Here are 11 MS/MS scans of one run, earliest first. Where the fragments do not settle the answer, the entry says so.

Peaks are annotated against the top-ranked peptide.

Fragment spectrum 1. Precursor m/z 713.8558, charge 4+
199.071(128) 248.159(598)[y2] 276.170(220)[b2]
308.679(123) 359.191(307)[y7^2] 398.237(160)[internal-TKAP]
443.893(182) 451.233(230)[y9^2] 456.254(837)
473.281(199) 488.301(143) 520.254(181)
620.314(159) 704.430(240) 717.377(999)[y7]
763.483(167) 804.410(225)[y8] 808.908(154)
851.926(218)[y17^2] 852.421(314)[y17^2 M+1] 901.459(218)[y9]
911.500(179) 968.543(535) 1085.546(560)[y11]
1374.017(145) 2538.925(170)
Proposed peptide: FKVAAGSESGSQSTETKAPSPSPATAETK isolated at M+1
Posterior probability: 90%
Backbone bonds with an ion: 7 of 28
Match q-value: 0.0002
Residues whose order the peaks leave open: F1-K2, V3-Q12, S13-A18, P19-S20, P23-E27, T28-K29

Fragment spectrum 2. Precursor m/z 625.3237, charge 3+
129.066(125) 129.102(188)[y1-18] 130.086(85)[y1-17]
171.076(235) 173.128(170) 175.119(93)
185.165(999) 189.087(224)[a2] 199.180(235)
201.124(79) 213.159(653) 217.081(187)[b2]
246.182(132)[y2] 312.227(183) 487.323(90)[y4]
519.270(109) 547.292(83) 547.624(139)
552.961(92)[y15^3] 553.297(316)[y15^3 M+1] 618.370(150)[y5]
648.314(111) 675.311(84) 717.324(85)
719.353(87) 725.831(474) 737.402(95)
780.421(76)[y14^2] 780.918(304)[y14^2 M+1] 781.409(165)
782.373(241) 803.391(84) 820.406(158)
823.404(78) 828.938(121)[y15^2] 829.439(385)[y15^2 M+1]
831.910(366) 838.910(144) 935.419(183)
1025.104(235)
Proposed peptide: TDPSGRTPENTVMLQVK isolated at M+1
Posterior probability: 90%
Backbone bonds with an ion: 5 of 16
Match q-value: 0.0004
Residues whose order the peaks leave open: T1-D2, S4-V12, L14-Q15, V16-K17

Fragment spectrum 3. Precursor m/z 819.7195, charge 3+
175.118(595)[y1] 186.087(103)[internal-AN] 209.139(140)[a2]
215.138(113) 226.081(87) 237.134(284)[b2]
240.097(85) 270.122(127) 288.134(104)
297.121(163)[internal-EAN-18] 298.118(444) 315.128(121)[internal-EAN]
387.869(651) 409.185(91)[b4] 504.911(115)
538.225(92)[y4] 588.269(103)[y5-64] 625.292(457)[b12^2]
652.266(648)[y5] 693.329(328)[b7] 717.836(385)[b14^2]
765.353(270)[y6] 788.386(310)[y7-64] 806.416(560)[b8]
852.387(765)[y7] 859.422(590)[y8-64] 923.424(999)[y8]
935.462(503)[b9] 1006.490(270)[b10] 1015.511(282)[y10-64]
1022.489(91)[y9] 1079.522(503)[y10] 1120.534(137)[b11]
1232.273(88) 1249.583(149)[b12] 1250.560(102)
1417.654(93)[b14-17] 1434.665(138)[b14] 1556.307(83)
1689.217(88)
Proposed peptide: HVGDLGNIEANEQGVASINM(+15.99)TDR isolated at M+1
Posterior probability: 99%
Backbone bonds with an ion: 16 of 22
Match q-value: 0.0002
Residues whose order the peaks leave open: H1-V2, G3-D4, L5-N7, M20-D22

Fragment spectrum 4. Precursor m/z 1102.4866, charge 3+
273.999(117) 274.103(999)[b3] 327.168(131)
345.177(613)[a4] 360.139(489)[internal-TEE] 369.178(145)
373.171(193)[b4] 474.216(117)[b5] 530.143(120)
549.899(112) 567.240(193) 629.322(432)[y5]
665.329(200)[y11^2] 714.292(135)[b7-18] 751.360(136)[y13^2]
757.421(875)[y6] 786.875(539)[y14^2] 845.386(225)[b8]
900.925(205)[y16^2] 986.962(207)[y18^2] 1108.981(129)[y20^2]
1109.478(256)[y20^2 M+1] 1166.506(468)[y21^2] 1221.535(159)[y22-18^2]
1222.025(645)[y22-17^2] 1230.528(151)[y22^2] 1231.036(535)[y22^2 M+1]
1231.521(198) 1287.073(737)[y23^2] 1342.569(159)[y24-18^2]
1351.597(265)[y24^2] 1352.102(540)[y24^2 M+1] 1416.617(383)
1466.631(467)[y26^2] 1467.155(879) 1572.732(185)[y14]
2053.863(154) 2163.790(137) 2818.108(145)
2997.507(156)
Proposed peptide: SEGVTEELQDDEGDIDAGDEAKEDKPRDEL isolated at M+1
Posterior probability: 99%
Backbone bonds with an ion: 15 of 29
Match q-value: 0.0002
Residues whose order the peaks leave open: S1-G3, D11-E12, G13-D14, I15-D16, G18-D19, E20-D24, P26-L30

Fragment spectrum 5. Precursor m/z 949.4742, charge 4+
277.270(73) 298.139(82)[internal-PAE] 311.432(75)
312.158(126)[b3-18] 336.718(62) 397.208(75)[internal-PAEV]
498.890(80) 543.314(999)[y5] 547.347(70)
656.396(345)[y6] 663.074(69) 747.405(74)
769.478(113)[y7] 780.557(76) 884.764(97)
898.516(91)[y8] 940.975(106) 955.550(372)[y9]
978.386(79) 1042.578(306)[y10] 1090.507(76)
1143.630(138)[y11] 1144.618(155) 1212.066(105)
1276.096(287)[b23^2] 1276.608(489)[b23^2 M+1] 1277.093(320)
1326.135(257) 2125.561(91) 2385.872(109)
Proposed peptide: VTEPVKEEPQQETVERPSN(+0.98)GDAEVTSGELLPAEVK isolated at M+2
Posterior probability: 50%

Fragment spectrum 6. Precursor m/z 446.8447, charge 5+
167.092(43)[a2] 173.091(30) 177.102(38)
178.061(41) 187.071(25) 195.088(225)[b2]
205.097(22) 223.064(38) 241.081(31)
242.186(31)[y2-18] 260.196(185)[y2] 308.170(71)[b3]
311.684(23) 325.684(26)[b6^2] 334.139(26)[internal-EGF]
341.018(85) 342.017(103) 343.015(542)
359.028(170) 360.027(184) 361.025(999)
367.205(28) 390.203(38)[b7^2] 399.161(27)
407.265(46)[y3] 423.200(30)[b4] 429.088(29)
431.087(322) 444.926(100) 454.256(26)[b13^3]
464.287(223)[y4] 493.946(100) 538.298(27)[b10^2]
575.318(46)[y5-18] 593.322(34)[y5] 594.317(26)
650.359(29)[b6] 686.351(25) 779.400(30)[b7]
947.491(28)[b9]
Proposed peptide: GHLDKVEPAKITAFEEGFLK isolated at M+1
Posterior probability: 99%
Backbone bonds with an ion: 12 of 19
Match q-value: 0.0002
Residues whose order the peaks leave open: G1-H2, K5-V6, P8-A9, I11-A13, F14-E15, L19-K20

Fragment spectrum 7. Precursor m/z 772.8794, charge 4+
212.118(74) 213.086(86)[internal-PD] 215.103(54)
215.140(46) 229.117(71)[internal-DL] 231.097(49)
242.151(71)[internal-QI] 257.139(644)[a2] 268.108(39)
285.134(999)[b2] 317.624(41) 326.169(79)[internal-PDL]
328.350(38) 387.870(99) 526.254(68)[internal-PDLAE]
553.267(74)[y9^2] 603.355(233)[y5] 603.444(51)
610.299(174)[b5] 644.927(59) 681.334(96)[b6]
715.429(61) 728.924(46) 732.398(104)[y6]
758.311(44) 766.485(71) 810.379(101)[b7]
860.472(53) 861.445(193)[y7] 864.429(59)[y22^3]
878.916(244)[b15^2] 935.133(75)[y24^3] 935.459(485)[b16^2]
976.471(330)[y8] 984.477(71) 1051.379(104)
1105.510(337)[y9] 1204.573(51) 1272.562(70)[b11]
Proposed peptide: HFPDLAEEAFDKQIDLIEDEESNVRK isolated at M+1
Posterior probability: 99%
Backbone bonds with an ion: 13 of 25
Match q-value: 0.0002
Residues whose order the peaks leave open: H1-F2, P3-D4, E8-D11, K12-D15, S22-K26

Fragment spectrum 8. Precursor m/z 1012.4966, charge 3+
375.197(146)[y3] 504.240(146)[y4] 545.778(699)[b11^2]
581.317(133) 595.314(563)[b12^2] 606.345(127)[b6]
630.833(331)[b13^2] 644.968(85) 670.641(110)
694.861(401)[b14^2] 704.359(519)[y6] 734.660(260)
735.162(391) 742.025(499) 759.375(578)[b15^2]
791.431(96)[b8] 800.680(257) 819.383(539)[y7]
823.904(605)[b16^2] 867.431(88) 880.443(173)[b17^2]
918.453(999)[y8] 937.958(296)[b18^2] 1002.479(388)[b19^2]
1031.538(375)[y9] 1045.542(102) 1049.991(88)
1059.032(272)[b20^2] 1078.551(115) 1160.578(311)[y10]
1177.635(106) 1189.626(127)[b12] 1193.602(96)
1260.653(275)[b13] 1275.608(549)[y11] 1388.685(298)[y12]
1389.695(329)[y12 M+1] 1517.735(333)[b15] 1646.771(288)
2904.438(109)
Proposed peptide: LRAGAHGQNANVAQEELDEIVDSIEAER isolated at M+1
Posterior probability: 99%
Backbone bonds with an ion: 16 of 27
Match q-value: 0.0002
Residues whose order the peaks leave open: L1-H6, G7-Q8, N9-N11, S23-I24, A26-R28

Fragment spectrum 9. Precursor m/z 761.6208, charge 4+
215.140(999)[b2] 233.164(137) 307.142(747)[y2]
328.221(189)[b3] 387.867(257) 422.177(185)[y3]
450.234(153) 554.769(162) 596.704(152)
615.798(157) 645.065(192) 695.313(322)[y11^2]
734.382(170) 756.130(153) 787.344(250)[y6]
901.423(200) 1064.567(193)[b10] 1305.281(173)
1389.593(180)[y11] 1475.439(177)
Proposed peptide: TLLVVSHDQAFLDDVC(+57.02)TDIIHLDDC(+57.02)K isolated at M+1
Posterior probability: 90%
Backbone bonds with an ion: 7 of 25
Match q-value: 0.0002
Residues whose order the peaks leave open: T1-L2, V4-A10, F11-V15, C16-I20, H21-D23, C25-K26

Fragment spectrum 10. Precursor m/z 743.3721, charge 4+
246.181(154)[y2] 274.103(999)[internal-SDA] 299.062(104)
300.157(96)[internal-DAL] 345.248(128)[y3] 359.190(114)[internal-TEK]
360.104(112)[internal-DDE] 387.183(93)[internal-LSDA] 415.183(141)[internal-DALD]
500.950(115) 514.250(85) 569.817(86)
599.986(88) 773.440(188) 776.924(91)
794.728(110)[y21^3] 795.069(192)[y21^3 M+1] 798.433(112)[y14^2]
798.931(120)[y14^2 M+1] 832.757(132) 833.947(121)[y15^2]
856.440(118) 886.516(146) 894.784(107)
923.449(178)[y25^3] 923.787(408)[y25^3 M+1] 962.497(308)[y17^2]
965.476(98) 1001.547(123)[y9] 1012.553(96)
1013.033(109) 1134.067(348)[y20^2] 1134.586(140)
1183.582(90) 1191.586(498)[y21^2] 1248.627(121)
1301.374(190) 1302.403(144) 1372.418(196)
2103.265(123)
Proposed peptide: SLSDALDDEVEQATEKVHELEVADVVK isolated at M+2
Posterior probability: 90%
Backbone bonds with an ion: 9 of 26
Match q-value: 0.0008
Residues whose order the peaks leave open: S1-L2, S3-L6, D8-V10, E11-Q12, T14-H18, E19-D24, V26-K27

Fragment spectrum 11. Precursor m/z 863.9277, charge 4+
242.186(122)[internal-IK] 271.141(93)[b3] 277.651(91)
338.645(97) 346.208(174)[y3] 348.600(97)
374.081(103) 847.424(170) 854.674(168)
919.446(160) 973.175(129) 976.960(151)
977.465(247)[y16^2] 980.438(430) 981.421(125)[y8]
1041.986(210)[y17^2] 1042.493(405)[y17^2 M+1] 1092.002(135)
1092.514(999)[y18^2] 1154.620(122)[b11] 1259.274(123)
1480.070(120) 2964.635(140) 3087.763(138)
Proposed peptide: VNGVIKDLDEALTEDC(+57.02)TLELLKFDN(+0.98)EEAQK isolated at M+2
Posterior probability: 45%
Not ruled out: VN(+0.98)GVIKDLDEALTEDC(+57.02)TLELLKFDNEEAQK isolated at M+2, probability 5%; VNGVIKDLDEALTEDC(+57.02)TLELLKFDNEEAQK isolated at M+3, probability 5%
Deamidation and a 13C precursor both add about 1 Da.

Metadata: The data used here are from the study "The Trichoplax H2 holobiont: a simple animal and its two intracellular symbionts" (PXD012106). Material from Trichoplax sp. H2 was analysed. Recorded for this sample: material: whole animals. For digestion, trypsin was used. Peptides were fragmented with HCD and the spectra were recorded on Q Exactive.